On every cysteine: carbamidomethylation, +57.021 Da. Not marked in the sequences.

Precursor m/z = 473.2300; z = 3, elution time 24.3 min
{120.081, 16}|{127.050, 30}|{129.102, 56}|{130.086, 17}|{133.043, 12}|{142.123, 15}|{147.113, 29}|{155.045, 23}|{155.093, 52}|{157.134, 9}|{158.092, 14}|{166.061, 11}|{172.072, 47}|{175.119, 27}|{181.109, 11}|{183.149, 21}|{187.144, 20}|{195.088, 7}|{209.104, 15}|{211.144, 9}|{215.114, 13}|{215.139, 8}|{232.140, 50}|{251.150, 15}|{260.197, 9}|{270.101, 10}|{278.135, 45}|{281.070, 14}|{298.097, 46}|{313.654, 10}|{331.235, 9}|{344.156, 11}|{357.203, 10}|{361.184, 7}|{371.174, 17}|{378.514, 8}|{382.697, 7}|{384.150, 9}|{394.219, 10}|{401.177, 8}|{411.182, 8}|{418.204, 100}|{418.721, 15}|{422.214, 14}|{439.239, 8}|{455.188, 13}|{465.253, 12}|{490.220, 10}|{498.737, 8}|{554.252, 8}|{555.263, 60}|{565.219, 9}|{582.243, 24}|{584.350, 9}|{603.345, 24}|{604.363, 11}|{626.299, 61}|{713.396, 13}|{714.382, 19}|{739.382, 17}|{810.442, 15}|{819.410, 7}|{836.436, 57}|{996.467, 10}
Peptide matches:
1) GNIHCPIAHGEGR | 99%
Elemental formula: C58H92N22O18S
Precursor mass error: +0.1 ppm
Share of listed intensity explained: 66%
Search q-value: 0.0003
Protein's organism: Treponema denticola
Measured neutral mass: 1416.668 Da
Stretches of unproven order: G1-N2
Peak assignments:
imm C(cam): 133.04
b2-17: 155.05
y1-17: 158.09
b2: 172.07
y1: 175.12
int AH-28: 181.11
int PI-28: 183.15
int HG: 195.09
int AH: 209.10
int PI: 211.14
y2-17: 215.11
y2: 232.14
int IH: 251.15
int HC-28: 270.10
y5(2+): 278.14
int HC: 298.10
y6(2+): 313.65
y3-17: 344.16
y3: 361.18
int CPI: 371.17
y10(3+): 378.51
a4: 394.22
y4-17: 401.18
int IHC: 411.18
y4: 418.20
y8(2+): 418.72
b4: 422.21
y9-17(2+): 490.22
y9(2+): 498.74
a5: 554.25
y5: 555.26
b5-17: 565.22
b5: 582.24
y6: 626.30
y7: 739.38
y8-17: 819.41
y8: 836.44
y9: 996.47

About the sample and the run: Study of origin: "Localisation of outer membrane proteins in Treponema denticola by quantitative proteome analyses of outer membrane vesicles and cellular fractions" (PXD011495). Biological source: Treponema denticola ATCC 35405. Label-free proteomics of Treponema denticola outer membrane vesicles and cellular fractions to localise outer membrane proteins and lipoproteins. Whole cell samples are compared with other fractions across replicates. Experimental condition: strain: ATCC 35405. The enzyme used for digestion was trypsin. Instrument: Q Exactive; fragmentation: HCD.